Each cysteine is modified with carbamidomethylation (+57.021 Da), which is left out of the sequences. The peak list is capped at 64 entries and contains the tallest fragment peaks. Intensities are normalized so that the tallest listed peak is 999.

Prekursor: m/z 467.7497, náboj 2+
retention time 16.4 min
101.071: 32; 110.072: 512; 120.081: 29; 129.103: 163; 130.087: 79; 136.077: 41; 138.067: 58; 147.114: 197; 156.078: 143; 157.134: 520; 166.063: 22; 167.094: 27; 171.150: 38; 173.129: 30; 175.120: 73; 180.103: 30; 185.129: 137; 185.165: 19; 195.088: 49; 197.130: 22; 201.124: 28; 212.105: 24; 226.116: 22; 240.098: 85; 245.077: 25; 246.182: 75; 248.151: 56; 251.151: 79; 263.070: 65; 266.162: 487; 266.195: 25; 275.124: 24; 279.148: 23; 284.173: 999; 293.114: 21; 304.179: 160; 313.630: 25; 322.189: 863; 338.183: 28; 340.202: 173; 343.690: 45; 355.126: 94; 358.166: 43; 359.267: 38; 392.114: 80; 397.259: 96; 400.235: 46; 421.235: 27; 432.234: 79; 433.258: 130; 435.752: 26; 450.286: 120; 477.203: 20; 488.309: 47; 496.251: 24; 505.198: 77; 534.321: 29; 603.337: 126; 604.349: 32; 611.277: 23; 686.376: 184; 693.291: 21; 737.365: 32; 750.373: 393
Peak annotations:
ion	m/z
y1 +K	147.114
y2 +V	246.182
y3 +I	359.267
y4 +E	488.309
y5 +D	603.337
y6 +M[Oxidation]	750.373
y7^2 +L	432.234
b2 +AL	185.129
y1-H2O	129.103
y1-NH3	130.087
y6-CH4SO	686.376
y7-CH4SO^2	400.235
a2	157.134
parent-CH4SO^2	435.752
int. M[Oxidation]DE	392.114
int. LM[Oxidation]DE	505.198
Best match: ALM[Oxidation]DEIVK
Conf.: 0.99
Chemical formula: C40H71N9O14S | Monoisotopic mass: 933.4841 Da | Intensity explained: 31% | Bonds covered: 7 of 7 | From protein: Phosphoglycerate kinase 2 (PGK2, P07205) | Location: 354-361 | Neutral mass: 933.485 Da

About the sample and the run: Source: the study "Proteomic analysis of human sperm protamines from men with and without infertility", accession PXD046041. Species: Homo sapiens. Hypotonic sperm lysis, reduction/alkylation, HCl acid extraction and TCA precipitation of protamines; SDS-PAGE protamine 1/2 bands digested with trypsin, chymotrypsin or elastase; nanoLC C18 30 min gradient, Orbitrap Fusion Lumos data-dependent MS/MS. Proteins were digested with trypsin. Instrument: Orbitrap Fusion Lumos.